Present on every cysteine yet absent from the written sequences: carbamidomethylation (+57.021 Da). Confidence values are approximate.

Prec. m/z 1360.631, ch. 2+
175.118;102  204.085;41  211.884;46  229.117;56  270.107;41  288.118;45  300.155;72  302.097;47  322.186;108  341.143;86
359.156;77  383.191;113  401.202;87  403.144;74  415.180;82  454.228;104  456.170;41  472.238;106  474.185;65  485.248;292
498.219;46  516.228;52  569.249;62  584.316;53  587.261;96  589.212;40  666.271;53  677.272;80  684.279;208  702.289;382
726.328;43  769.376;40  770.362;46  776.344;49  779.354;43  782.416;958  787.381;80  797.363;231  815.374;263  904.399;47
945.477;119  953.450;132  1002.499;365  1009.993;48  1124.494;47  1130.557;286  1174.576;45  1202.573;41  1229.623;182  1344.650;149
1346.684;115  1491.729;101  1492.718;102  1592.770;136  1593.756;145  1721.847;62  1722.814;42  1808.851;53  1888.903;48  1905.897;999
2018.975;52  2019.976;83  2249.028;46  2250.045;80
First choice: LDATAN(+0.98)DIPSETFDVQGYPTVYFR
P(correct): 0.99
PTMs: deamidation on N6
Calculated monoisotopic mass: 2719.2653 Da
Matched intensity: 83%
Cleavages seen: 20 of 23
Interpreted peaks: 1905.897 y16, 782.416 y6, 702.289 b7, 1002.499 y8, 485.248 y3, 1130.557 y9, 815.374 b8, 797.363 b8-H2O, 684.279 b7-H2O, 1229.623 y10, 1344.650 y11, 1592.770 y13, 953.450 y16²⁺, 945.477 y7, 383.191 b4-H2O, 322.186 y2, 472.238 b5, 454.228 b5-H2O, 175.118 y1, 1491.729 y12, 587.261 b6, 401.202 b4, 2019.976 y17+i, 415.180 internal AN(+0.98)DI, 2250.045 y19+i, 787.381 a8, 677.272 internal PSETFD, 359.156 internal DATA, 403.144 internal TAN(+0.98)D, 300.155 b3, 569.249 b6-H2O, 229.117 b2, 584.316 y4, 1808.851 y15, 2018.975 y17, 1009.993 y17²⁺, 302.097 internal AN(+0.98)D, 2249.028 y19, 288.118 internal DAT, 270.107 internal DAT-H2O

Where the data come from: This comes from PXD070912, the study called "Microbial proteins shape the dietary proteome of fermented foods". Recorded for this sample: material: tempeh; extract: SDS lysate, S-Trap tryptic peptides. Digestion protease: trypsin. Fragment spectra were generated by HCD and measured on Orbitrap Exploris 480.